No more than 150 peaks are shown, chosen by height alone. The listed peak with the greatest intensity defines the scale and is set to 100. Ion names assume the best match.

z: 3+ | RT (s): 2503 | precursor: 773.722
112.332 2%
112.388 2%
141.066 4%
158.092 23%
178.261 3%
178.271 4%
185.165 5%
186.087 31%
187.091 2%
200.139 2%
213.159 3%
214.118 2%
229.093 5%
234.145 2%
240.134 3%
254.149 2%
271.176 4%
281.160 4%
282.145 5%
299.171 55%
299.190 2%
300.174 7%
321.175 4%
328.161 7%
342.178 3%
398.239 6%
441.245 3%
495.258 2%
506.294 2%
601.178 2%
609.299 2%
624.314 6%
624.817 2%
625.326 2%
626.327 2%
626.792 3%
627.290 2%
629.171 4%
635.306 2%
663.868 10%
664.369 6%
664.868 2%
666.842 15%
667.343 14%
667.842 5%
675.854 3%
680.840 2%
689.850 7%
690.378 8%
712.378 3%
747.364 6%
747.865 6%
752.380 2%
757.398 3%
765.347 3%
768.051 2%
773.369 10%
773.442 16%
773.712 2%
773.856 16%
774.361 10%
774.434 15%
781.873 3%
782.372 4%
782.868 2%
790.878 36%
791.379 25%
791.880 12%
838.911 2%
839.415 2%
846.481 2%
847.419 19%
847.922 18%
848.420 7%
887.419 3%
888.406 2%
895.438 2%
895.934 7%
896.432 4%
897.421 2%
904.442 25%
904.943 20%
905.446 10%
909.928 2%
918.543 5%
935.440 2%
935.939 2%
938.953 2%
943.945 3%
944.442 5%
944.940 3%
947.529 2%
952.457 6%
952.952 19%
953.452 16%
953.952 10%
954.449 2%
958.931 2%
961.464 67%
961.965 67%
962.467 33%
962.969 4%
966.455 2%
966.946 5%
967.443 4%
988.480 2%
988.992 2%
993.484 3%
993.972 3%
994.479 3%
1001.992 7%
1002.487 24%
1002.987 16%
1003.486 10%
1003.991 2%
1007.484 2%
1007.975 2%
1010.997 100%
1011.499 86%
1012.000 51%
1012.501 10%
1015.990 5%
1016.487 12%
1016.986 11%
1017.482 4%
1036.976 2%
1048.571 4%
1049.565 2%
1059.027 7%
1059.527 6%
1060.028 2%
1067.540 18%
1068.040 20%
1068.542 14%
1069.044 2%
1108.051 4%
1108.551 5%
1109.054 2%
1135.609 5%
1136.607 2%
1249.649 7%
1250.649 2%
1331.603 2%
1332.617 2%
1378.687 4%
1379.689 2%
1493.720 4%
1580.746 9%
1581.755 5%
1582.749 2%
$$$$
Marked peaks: 234.145 = y2 +SK, 321.175 = y3 +S, 506.294 = y4 +K[Carbamidomethyl], 690.378 = y6 +PS, 846.481 = y7 +R, 947.529 = y8 +T, 1048.571 = y9 +T, 1135.609 = y10 +S, 1249.649 = y11 +N, 1378.687 = y12 +E, 689.850 = y12 2+, 1493.720 = y13 +D, 747.364 = y13 2+, 1580.746 = y14 +S, 790.878 = y14 2+, 847.419 = y15 2+ +L, 904.442 = y16 2+ +N, 961.464 = y17 2+ +N, 1010.997 = y18 2+ +V, 1067.540 = y19 2+ +I, 186.087 = b2 +NA, 299.171 = b3 +I, 398.239 = b4 +V, 680.840 = y12-H2O 2+, 781.873 = y14-H2O 2+, 782.372 = y14-NH3 2+, 838.911 = y15-NH3 2+, 895.438 = y16-H2O 2+, 895.934 = y16-NH3 2+, 952.457 = y17-H2O 2+, 952.952 = y17-NH3 2+, 1001.992 = y18-H2O 2+, 1002.487 = y18-NH3 2+, 1059.027 = y19-NH3 2+, 281.160 = b3-H2O, 282.145 = b3-NH3, 495.258 = b5-NH3, 609.299 = b6-NH3, 158.092 = a2, 271.176 = a3, 768.051 = prec-NH3 3+, 185.165 = int(IV-CO), 213.159 = int(IV), 214.118 = int(VN), 229.093 = int(NN), 328.161 = int(VNN), 342.178 = int(NNL), 441.245 = int(IVNN), 187.091 = b2 isotope, 300.174 = b3 isotope, 747.865 = y13 2+ isotope, 782.868 = y14-NH3 2+ isotope, 791.379 = y14 2+ isotope, 791.880 = y14 2+ 2nd isotope, 839.415 = y15-NH3 2+ isotope, 847.922 = y15 2+ isotope, 848.420 = y15 2+ 2nd isotope, 896.432 = y16-NH3 2+ isotope, 904.943 = y16 2+ isotope, 905.446 = y16 2+ 2nd isotope, 953.452 = y17-NH3 2+ isotope, 953.952 = y17-NH3 2+ 2nd isotope, 954.449 = y17-NH3 2+ 3rd isotope, 961.965 = y17 2+ isotope, 962.467 = y17 2+ 2nd isotope, 962.969 = y17 2+ 3rd isotope, 1002.987 = y18-NH3 2+ isotope, 1003.486 = y18-NH3 2+ 2nd isotope, 1003.991 = y18-NH3 2+ 3rd isotope, 1011.499 = y18 2+ isotope, 1012.000 = y18 2+ 2nd isotope, 1012.501 = y18 2+ 3rd isotope, 1049.565 = y9 isotope, 1059.527 = y19-NH3 2+ isotope, 1060.028 = y19-NH3 2+ 2nd isotope, 1068.040 = y19 2+ isotope, 1068.542 = y19 2+ 2nd isotope, 1069.044 = y19 2+ 3rd isotope, 1136.607 = y10 isotope, 1250.649 = y11 isotope, 1379.689 = y12 isotope, 1581.755 = y14 isotope, 1582.749 = y14 2nd isotope
Putative peptide: NAIVNNLSDENSTTRPSK[Carbamidomethyl]SSK
Posterior probability: 0.90
Modified residues: carbamidomethylation on K18
Molecular formula: C93H159N31O38
Monoisotopic mass: 2318.1462 Da
Intensity explained: 78%
Cleavages seen: 17 of 20
Taxon: Saccharomyces cerevisiae
Order not shown by the fragments: N1-A2, P16-S17, S20-K21

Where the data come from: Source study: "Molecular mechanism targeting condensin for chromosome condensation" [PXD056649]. The biological material was derived from Saccharomyces cerevisiae. Sample conditions: material: recombinant Sgo1 (350-590) with Ycg1 (6-932, delta 499-555)-Brn1 (384-529); treatment: BS3 crosslinking; extract: gel band, trypsin digest. The sample was digested using trypsin. Measured on Orbitrap Fusion Lumos.